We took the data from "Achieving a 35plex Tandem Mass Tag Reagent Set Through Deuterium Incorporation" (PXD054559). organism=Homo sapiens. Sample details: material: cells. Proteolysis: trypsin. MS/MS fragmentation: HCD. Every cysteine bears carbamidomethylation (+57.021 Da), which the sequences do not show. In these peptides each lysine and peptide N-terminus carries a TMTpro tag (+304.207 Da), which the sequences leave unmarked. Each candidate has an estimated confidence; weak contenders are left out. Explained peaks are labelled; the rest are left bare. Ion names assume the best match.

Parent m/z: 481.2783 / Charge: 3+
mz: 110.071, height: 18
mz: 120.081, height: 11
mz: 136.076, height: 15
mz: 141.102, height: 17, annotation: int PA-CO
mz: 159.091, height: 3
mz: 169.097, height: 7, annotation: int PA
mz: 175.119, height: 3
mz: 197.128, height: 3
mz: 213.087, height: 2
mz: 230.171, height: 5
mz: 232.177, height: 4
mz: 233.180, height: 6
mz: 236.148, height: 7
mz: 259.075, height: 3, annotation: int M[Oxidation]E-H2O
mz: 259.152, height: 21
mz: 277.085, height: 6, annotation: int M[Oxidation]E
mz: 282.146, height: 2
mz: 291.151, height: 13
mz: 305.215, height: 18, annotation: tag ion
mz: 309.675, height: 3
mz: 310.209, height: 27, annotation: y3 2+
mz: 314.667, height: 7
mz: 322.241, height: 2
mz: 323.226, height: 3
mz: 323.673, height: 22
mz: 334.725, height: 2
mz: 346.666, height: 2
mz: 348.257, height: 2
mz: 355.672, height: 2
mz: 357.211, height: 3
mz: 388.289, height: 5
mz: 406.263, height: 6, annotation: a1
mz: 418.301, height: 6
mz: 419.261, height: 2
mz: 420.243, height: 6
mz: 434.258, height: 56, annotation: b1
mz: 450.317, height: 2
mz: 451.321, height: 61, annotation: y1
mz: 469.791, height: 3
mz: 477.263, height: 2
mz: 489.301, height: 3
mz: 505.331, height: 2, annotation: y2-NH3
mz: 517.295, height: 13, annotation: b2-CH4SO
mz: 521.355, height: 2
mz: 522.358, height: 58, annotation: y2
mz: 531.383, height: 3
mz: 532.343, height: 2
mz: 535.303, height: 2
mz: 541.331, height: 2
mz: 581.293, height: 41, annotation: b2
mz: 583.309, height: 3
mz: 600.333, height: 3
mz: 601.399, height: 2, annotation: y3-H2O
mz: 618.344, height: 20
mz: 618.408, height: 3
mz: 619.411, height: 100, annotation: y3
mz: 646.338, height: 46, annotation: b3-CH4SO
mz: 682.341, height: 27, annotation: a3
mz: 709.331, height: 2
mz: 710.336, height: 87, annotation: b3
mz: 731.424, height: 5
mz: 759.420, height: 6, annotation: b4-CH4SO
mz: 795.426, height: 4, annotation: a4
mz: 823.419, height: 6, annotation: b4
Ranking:
  EM[Oxidation]ELPAK (99%)
PTMs: oxidation on M2; Monoisotopic mass: 1440.8143 Da; Precursor mass error: -0.9 ppm; Intensity explained: 71%; Cleavages seen: 6 of 6; Protein match: Plectin (PLEC, Q15149); Location: 463-469; Organism: Homo sapiens; Measured neutral mass: 1440.813 Da